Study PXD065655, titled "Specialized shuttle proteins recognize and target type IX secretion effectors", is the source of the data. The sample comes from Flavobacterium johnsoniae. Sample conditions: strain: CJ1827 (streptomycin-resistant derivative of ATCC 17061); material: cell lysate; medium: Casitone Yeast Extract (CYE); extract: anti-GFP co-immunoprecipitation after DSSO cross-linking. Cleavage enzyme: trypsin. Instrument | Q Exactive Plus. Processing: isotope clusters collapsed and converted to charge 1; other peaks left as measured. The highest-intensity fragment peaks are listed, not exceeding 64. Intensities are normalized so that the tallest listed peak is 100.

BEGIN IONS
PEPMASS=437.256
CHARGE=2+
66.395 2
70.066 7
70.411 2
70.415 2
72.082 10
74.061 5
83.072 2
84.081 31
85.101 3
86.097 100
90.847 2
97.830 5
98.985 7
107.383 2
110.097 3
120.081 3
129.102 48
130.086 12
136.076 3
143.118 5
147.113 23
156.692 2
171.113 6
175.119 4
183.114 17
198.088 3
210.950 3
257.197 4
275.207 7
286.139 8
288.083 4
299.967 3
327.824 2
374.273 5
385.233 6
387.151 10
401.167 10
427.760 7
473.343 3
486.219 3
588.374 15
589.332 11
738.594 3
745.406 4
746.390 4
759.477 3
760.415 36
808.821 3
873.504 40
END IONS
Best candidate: LD[+57.0215]DVVKK 80%; [+57.0215]-LDDVVKK 10%
Fragment assignments, taking the likeliest candidate: imm V (72.082), imm K-NH3 (84.081), imm L/I (86.097), y1-H2O (129.102), y1-NH3 (130.086), y1 (147.113), y2-H2O (257.197), y2 (275.207), b2 (286.139), internal-D[+57.0215]D (288.083), y3 (374.273), internal-D[+57.0215]DV (387.151), b3 (401.167), y4 (473.343), internal-D[+57.0215]DVV (486.219), y5 (588.374), y6 (760.415), prec (873.504)